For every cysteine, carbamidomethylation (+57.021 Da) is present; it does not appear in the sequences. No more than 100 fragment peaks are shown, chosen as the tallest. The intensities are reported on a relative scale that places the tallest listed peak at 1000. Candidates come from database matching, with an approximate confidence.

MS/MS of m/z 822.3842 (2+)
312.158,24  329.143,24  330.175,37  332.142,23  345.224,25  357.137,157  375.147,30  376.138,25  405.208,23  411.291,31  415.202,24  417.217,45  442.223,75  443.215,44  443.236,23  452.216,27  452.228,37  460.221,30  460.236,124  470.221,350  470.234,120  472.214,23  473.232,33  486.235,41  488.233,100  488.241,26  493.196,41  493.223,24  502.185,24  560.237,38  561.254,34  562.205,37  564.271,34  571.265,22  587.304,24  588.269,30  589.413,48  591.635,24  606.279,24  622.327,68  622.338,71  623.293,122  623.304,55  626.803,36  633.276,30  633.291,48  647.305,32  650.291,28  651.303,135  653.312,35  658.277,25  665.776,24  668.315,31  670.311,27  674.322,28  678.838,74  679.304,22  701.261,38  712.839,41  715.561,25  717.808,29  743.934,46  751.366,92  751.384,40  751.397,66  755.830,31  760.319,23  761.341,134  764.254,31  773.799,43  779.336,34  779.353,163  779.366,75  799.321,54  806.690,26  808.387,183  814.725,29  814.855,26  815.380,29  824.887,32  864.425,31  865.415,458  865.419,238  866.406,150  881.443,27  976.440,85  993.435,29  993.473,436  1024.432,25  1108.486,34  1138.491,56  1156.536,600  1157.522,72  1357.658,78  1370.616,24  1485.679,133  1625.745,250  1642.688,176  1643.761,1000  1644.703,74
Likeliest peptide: SAESLYQGGENYVAR (almost certain)
Bonds covered: 10 of 14
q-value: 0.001
Protein match: OmpA-related protein (CC_0925, Q9A9P9)
Protein's organism: Caulobacter vibrioides
Fragment annotation: precursor (1643.761) | y10 (1156.536) | y8 (865.415) | y9 (993.473) | b5-H2O (470.221) | y7 (808.387) | b7 (779.353) | b4-H2O (357.137) | b6 (651.303) | b7-H2O (761.341) | y13 (1485.679) | a5 (460.236) | b5 (488.233) | y6 (751.366) | y9-NH3 (976.440) | y12^2 (678.838) | y5 (622.327) | a6 (623.304) | b6-H2O (633.291) | y11-NH3^2 (626.803) | b4 (375.147) | y12-NH3^2 (670.311) | y3 (345.224)

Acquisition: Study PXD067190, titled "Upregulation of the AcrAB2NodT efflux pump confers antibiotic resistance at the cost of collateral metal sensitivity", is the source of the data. The material is from Caulobacter vibrioides. The sample: material: whole cells (total protein fraction). Digestion enzyme: trypsin. Data were collected on timsTOF Pro.